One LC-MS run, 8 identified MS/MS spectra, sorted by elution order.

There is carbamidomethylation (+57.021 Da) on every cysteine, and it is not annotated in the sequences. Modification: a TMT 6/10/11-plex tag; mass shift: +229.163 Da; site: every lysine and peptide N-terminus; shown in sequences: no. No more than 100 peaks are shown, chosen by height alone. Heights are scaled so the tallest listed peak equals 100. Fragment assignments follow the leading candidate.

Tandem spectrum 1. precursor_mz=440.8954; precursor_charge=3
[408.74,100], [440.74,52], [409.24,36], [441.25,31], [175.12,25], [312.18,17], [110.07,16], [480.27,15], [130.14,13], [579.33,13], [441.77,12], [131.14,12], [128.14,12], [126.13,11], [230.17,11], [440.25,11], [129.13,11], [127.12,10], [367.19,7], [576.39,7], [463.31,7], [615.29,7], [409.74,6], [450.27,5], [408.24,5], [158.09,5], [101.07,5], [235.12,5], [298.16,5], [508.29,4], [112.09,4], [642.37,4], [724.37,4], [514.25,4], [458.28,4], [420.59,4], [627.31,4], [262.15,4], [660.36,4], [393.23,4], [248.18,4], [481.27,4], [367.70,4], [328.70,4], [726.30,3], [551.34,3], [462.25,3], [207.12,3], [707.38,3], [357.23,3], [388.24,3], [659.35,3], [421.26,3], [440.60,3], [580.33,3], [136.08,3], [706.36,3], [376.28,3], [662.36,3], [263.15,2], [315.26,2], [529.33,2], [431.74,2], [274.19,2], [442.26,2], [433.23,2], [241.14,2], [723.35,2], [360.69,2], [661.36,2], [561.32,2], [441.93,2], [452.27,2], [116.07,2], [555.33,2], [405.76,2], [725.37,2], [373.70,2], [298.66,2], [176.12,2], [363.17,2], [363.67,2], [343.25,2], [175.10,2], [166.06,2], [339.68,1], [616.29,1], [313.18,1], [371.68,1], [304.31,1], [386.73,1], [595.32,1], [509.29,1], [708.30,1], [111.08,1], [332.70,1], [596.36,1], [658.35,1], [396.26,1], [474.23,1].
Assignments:
  175.12 y1 +R
  274.19 y2 +V
  421.26 y3 +F
  508.29 y4 +S
  579.33 y5 +A
  241.14 b2^2+ +HN
  595.32 b3 +N
  298.16 b3^2+
  371.68 b4^2+ +M(ox)
  158.09 y1-NH3
  561.32 y5-H2O
  363.17 b4-NH3^2+
  110.07 imm H
  112.09 imm R-NH3
  230.17 intact tag
  126.13 tag reporter
  127.12 tag reporter
  128.14 tag reporter
  129.13 tag reporter
  130.14 tag reporter
  131.14 tag reporter
  111.08 imm H isotope
  176.12 y1 isotope
  298.66 b3^2+ isotope
  509.29 y4 isotope
  580.33 y5 isotope
What it could be:
* HNNM(ox)ASFVR: almost certain, 99%
Calculated monoisotopic mass: 1319.6607 Da
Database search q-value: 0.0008

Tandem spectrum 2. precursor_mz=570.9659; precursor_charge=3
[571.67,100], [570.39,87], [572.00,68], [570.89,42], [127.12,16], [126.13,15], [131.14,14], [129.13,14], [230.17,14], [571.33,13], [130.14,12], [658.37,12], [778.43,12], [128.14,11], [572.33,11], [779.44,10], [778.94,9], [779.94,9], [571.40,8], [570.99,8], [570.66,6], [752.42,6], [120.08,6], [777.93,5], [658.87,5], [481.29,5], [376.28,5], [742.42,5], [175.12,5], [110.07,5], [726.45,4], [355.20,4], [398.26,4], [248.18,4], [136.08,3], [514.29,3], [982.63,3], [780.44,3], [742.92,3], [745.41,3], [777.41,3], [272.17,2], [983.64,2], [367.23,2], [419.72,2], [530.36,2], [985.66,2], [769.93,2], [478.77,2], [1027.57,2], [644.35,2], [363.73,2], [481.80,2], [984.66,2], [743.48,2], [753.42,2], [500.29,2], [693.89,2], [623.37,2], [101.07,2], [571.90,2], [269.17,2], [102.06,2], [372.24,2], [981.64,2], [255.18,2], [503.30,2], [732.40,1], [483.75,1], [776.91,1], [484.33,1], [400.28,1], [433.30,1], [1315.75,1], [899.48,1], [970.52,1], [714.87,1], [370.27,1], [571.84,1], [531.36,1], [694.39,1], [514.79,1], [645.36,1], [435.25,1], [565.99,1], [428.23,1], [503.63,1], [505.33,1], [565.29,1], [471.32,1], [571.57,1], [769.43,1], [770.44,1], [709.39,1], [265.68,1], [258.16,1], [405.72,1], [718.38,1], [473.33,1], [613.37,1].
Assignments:
  175.12 y1 +R
  272.17 y2 +P
  484.33 y4 +LV
  644.35 y5 +C
  745.41 y6 +T
  400.28 b2 +LG
  269.17 b3^2+ +H
  709.39 b5 +GD
  355.20 b5^2+
  419.72 b6^2+ +E
  483.75 b7^2+ +Q
  428.23 y7-H2O^2+
  565.29 parent-NH3^3+
  101.07 imm Q
  102.06 imm E
  110.07 imm H
  230.17 intact tag
  126.13 tag reporter
  127.12 tag reporter
  128.14 tag reporter
  129.13 tag reporter
  130.14 tag reporter
  131.14 tag reporter
  645.36 y5 isotope
What it could be:
* LGHGDEQTCLVPR: almost certain, 99%
Calculated monoisotopic mass: 1709.8722 Da
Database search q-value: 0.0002

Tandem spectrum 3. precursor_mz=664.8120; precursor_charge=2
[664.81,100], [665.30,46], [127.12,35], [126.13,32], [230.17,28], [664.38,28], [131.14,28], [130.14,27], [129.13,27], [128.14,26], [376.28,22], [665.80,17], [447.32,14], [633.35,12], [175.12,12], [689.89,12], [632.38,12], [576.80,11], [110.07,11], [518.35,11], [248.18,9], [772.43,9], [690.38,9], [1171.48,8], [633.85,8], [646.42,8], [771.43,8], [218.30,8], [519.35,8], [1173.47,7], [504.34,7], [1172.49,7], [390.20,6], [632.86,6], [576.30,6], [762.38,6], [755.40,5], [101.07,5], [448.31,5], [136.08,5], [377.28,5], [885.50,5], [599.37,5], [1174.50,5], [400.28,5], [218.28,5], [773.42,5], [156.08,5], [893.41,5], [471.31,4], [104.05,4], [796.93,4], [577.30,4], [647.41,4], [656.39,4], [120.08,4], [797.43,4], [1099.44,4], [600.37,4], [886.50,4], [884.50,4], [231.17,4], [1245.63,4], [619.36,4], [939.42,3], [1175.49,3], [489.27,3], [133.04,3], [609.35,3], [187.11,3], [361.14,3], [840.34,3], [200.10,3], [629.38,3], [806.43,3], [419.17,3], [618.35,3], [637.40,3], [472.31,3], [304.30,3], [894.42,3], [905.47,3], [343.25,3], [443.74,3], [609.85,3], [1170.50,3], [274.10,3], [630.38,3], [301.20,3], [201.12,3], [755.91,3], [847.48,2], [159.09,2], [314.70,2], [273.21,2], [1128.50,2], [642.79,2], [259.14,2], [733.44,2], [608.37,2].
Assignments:
  175.12 y1 +R
  840.34 y6
  939.42 y7 +V
  390.20 b1 +C
  489.27 b2 +V
  576.30 b3 +S
  762.38 b4 +W
  893.41 b5 +M
  259.14 y2-NH3
  419.17 y3-NH3
  664.81 parent^2+
  104.05 imm M
  133.04 imm C(cam)
  159.09 imm W
  230.17 intact tag
  126.13 tag reporter
  127.12 tag reporter
  128.14 tag reporter
  129.13 tag reporter
  130.14 tag reporter
  131.14 tag reporter
  231.17 intact tag isotope
  577.30 b3 isotope
  894.42 b5 isotope
What it could be:
* CVSWMCTR: highly likely, 90%
Calculated monoisotopic mass: 1327.6038 Da
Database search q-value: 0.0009

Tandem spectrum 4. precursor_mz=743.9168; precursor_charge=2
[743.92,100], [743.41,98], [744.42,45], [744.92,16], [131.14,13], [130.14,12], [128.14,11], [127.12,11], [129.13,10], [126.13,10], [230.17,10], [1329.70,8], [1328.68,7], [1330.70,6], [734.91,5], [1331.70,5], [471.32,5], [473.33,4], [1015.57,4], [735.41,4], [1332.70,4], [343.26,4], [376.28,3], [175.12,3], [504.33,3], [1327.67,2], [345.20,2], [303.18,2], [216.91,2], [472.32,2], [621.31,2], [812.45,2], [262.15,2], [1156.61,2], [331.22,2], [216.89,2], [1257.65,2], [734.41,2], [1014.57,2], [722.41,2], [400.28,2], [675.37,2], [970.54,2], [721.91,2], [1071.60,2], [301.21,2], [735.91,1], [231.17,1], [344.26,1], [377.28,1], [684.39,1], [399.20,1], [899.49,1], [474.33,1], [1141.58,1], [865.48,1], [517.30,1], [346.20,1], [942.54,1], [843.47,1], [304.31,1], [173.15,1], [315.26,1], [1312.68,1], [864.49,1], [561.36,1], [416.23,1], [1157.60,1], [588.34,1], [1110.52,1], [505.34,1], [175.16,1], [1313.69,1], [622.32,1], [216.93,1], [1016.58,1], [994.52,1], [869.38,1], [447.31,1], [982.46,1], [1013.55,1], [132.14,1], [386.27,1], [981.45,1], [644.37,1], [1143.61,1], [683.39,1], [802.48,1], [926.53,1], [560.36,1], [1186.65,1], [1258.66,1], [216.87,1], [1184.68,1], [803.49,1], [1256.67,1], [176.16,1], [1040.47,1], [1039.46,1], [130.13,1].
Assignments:
  175.12 y1 +R
  262.15 y2 +S
  416.23 y4 +PG
  812.45 y8
  899.49 y9 +S
  970.54 y10 +A
  1156.61 y11 +W
  331.22 b1 +T
  517.30 b2 +W
  588.34 b3 +A
  675.37 b4 +S
  1071.60 b8
  399.20 y4-NH3
  734.91 parent-H2O^2+
  743.92 parent^2+
  230.17 intact tag
  126.13 tag reporter
  127.12 tag reporter
  128.14 tag reporter
  129.13 tag reporter
  130.13 tag reporter
  130.14 tag reporter
  131.14 tag reporter
  132.14 tag reporter isotope
  231.17 intact tag isotope
  735.41 parent-H2O^2+ isotope
  735.91 parent-H2O^2+ 2nd isotope
  744.42 parent^2+ isotope
  744.92 parent^2+ 2nd isotope
What it could be:
* TWASPVVTPGSR: almost certain, 99%
Calculated monoisotopic mass: 1485.8143 Da
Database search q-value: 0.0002
Apparently also in the isolation window: LQPDELSPK (2+), giving y1 376.28, b2 471.32, y2 473.33, y3 560.36, b4 683.39, y5 802.48, y7 1014.57

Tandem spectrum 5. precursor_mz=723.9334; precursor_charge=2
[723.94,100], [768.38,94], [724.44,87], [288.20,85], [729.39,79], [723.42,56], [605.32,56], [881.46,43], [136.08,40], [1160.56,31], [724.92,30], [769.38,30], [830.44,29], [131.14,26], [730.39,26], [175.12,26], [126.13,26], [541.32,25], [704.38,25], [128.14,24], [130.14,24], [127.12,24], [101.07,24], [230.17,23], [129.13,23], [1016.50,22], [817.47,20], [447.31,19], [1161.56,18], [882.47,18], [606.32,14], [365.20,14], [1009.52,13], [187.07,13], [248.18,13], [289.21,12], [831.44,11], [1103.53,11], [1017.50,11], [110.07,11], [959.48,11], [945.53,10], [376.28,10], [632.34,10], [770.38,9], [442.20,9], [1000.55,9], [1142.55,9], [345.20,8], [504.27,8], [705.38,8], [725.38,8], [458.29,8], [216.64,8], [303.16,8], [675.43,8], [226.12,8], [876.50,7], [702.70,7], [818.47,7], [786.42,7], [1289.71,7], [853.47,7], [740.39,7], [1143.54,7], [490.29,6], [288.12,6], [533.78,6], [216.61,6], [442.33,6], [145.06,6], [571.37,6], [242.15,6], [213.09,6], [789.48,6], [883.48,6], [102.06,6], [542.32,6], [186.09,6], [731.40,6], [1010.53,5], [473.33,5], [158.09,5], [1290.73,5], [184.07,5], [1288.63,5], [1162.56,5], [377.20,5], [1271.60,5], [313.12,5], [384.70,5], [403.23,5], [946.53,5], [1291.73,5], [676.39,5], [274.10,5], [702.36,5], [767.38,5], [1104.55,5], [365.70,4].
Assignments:
  376.28 y1 +K
  447.31 y2 +A
  789.48 y5 +QVD
  876.50 y6 +S
  345.20 b1 +D
  458.29 b2 +I
  571.37 b3 +I
  1000.55 b7
  723.94 parent^2+
  101.07 imm Q
  230.17 intact tag
  126.13 tag reporter
  127.12 tag reporter
  128.14 tag reporter
  129.13 tag reporter
  130.14 tag reporter
  131.14 tag reporter
  724.44 parent^2+ isotope
What it could be:
* DIISQVDAK: highly likely, 90%
Calculated monoisotopic mass: 1445.8495 Da
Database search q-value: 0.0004
Apparently also in the isolation window: M(ox)LDYLQGSGETPQTDIR (3+), giving y1 175.12, y2 288.20, y3 403.23, b2 490.29, b3 605.32, y5 632.34, y6 729.39, b4 768.38, y7 830.44, b5 881.46, y8 959.48, b6 1009.52, y9 1016.50, y10 1103.53, y11 1160.56

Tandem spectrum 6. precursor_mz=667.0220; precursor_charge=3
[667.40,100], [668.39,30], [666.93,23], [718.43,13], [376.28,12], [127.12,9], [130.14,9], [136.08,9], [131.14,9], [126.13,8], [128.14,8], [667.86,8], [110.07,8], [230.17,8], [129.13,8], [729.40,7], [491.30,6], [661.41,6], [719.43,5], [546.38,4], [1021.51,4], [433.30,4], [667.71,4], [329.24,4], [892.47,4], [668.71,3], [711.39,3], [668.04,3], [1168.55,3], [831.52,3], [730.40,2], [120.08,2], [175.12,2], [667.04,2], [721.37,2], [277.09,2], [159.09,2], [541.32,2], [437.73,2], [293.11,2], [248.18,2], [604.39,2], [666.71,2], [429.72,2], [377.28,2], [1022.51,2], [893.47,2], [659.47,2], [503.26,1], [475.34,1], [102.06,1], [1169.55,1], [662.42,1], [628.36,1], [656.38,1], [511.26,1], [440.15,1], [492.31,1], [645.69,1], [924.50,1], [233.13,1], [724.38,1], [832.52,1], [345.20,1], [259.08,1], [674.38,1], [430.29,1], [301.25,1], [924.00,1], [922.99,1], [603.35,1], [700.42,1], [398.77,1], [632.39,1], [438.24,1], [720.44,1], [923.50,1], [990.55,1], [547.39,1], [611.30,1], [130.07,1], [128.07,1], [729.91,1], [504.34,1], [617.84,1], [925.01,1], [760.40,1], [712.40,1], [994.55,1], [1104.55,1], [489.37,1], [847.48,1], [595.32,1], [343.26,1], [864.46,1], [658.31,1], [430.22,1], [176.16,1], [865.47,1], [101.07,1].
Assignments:
  376.28 y1 +K
  491.30 y2 +D
  604.39 y3 +L
  661.41 y4 +G
  718.43 y5 +G
  831.52 y6 +I
  329.24 b1 +V
  541.32 b3 +PD
  628.36 b4 +S
  729.40 b5 +T
  892.47 b6 +Y
  1021.51 b7 +E
  1168.55 b8 +M(ox)
  700.42 y5-H2O
  711.39 b5-H2O
  1104.55 b8-CH4SO
  301.25 a1
  864.46 a6
  259.08 internal EM(ox)-H2O
  277.09 internal EM(ox)
  293.11 internal YE
  440.15 internal YEM(ox)
  102.06 imm E
  136.08 imm Y
  230.17 intact tag
  126.13 tag reporter
  127.12 tag reporter
  128.14 tag reporter
  129.13 tag reporter
  130.14 tag reporter
  131.14 tag reporter
  377.28 y1 isotope
  492.31 y2 isotope
  712.40 b5-H2O isotope
  719.43 y5 isotope
  720.44 y5 2nd isotope
  730.40 b5 isotope
  832.52 y6 isotope
  865.47 a6 isotope
  893.47 b6 isotope
  1022.51 b7 isotope
  1169.55 b8 isotope
What it could be:
* VPDSTYEM(ox)IGGLDK: almost certain, 99%
Calculated monoisotopic mass: 1998.0385 Da
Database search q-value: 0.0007

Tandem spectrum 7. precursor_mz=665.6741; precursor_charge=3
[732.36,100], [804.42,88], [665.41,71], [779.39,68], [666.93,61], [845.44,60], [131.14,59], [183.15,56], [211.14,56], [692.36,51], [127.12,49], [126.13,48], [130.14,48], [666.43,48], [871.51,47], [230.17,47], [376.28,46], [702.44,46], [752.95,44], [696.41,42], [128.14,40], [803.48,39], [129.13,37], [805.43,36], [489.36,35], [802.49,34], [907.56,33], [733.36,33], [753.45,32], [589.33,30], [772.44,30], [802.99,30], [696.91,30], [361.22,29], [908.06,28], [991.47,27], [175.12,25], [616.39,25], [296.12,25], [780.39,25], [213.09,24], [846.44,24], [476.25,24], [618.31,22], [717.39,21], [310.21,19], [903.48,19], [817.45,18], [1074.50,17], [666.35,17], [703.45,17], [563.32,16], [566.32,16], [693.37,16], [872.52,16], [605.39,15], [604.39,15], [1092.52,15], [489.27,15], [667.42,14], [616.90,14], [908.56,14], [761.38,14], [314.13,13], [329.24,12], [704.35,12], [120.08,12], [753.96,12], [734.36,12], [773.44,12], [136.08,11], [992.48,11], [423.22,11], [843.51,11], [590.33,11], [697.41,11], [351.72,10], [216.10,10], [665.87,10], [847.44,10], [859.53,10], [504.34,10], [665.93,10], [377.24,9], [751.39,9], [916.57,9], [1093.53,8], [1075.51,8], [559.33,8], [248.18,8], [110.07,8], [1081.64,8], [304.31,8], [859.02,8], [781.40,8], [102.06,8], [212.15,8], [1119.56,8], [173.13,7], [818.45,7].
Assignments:
  175.12 y1 +R
  361.22 y3 +SV
  476.25 y4 +D
  589.33 y5 +L
  717.39 y6 +Q
  804.42 y7 +S
  903.48 y8 +V
  1119.56 y10 +DT
  377.24 b1 +F
  563.32 b2 +W
  692.36 b3 +E
  779.39 b4 +S
  991.47 b6 +PD
  1092.52 b7 +T
  761.38 b4-H2O
  1074.50 b7-H2O
  751.39 a4
  296.12 internal ESP-H2O
  314.13 internal ESP
  102.06 imm E
  120.08 imm F
  230.17 intact tag
  126.13 tag reporter
  127.12 tag reporter
  128.14 tag reporter
  129.13 tag reporter
  130.14 tag reporter
  131.14 tag reporter
  590.33 y5 isotope
  693.37 b3 isotope
  780.39 b4 isotope
  781.40 b4 2nd isotope
  805.43 y7 isotope
  992.48 b6 isotope
  1075.51 b7-H2O isotope
  1093.53 b7 isotope
What it could be:
* FWESPDTVSQLDSVR: almost certain, 99%
Calculated monoisotopic mass: 1993.9948 Da
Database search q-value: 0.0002
Apparently also in the isolation window: TDIVGGVPIITPTQK (3+), giving y1 376.28, y2 504.34, b3 559.33, y4 702.44, b6 772.44, y5 803.48, b7 871.51, y6 916.57, b9 1081.64

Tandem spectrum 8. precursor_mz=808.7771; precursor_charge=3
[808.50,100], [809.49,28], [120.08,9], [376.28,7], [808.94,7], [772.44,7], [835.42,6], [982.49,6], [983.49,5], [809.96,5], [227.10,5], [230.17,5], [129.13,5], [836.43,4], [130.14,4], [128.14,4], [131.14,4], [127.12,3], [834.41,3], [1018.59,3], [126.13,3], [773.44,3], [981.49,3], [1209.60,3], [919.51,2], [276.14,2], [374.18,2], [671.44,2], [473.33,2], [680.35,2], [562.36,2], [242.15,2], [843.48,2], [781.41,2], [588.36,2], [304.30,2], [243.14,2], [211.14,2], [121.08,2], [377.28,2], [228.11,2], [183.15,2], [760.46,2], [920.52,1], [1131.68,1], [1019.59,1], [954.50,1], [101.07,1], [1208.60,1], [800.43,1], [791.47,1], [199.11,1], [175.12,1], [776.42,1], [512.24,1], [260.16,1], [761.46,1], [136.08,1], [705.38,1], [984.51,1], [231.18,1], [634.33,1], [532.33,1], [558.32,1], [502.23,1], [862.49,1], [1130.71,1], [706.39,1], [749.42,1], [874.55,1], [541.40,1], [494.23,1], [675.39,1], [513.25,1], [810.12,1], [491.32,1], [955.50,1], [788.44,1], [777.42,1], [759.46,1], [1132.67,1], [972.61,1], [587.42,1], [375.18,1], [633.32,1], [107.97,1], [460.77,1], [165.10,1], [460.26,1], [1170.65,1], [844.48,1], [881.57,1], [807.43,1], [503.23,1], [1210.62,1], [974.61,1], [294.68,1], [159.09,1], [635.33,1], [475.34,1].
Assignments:
  376.28 y1 +K
  588.36 y3 +PD
  294.68 y3^2+
  675.39 y4 +S
  772.44 y5 +P
  843.48 y6 +A
  749.42 b5
  862.49 b6 +L
  919.51 b7 +G
  1018.59 b8 +V
  1131.68 b9 +I
  120.08 imm F
  230.17 intact tag
  126.13 tag reporter
  127.12 tag reporter
  128.14 tag reporter
  129.13 tag reporter
  130.14 tag reporter
  131.14 tag reporter
  121.08 imm F isotope
  231.18 intact tag isotope
  377.28 y1 isotope
  773.44 y5 isotope
  844.48 y6 isotope
  1019.59 b8 isotope
  1132.67 b9 isotope
What it could be:
* GLSDFLGVISDTFAPSPDK: almost certain, 99%
Calculated monoisotopic mass: 2423.2990 Da
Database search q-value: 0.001

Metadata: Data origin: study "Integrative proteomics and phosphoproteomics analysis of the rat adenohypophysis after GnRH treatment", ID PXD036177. The sample originates from Rattus norvegicus. Conditions of this sample: material: adenohypophysis; multiplexed conditions: negative control and GnRH (gonadorelin) treated. The peptides result from digestion with trypsin. Fragmentation by HCD; spectra measured on Q Exactive HF.